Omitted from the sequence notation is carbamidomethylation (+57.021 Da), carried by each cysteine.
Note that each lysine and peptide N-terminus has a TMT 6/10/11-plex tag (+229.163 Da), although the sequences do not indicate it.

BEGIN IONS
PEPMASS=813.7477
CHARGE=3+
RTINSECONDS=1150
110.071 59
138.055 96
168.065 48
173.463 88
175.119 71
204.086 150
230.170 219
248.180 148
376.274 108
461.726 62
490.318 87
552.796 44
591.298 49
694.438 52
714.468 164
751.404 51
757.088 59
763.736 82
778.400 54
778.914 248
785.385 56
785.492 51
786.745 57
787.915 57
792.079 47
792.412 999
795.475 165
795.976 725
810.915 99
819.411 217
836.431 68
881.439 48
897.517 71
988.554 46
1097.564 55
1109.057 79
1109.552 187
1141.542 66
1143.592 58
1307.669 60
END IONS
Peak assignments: 175.119 (y1 +R), 810.915 (y12++), 591.298 (b3 +MTE), 819.411 (b5 +IN[Deamidated]), 778.914 (y12-CH4SO++), 792.412 (p-CH4SO+++), 230.170 (whole tag)
Best candidate: MTEIN[Deamidated]NKEEM[Oxidation]ELAQAGR [0.40]

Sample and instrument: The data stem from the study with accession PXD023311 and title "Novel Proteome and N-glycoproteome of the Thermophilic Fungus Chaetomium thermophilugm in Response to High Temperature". Organism of origin: Thermochaetoides thermophila. Sample conditions: strain: CGMCC 3.17990; material: mycelium; medium: CCM medium; time: 3 days growth; temperature: 30, 50 and 55 °C mixed in one TMT set; fraction: 3. Enzyme: trypsin. The mass spectrometer used was Q Exactive Plus, with HCD as the fragmentation method.